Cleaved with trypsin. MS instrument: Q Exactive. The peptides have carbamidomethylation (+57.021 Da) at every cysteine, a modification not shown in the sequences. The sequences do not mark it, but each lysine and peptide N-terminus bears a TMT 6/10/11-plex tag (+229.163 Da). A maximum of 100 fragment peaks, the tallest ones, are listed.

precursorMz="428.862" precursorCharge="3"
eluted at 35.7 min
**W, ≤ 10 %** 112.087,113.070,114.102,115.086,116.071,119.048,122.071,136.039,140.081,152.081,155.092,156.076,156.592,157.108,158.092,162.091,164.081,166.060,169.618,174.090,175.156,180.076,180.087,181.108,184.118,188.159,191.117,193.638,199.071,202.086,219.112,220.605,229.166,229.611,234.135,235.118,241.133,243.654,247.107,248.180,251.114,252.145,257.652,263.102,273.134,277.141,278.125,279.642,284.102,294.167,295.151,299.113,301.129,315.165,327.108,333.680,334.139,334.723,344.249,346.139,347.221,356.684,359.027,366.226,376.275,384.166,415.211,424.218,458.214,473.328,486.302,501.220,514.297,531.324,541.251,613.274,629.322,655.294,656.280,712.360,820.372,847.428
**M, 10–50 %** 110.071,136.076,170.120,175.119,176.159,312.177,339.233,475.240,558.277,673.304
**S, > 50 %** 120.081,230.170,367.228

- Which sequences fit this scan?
  HFDT(ph)YHR [99%]

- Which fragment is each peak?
  y1 175.119, y2 312.177, y2++ 156.592, y3 475.240, b1 367.228, b1++ 184.118, b2 514.297, b2++ 257.652, b3 629.322, b3++ 315.165, y1-H2O 157.108, y1-NH3 158.092, y2-H2O 294.167, y2-NH3 295.151, y3-NH3 458.214, y3-NH3++ 229.611, y4-H3PO4 558.277, y4-H3PO4++ 279.642, y5-H3PO4 673.304, y6-H3PO4 820.372, b4-H3PO4 712.360, b4-H3PO4++ 356.684, a1 339.233, a2 486.302, internal FD 263.102, internal YH-CO 273.134, internal YH 301.129, imm(H) 110.071, imm(R-NH3) 112.087, imm(F) 120.081, imm(Y) 136.076, tag ion 230.170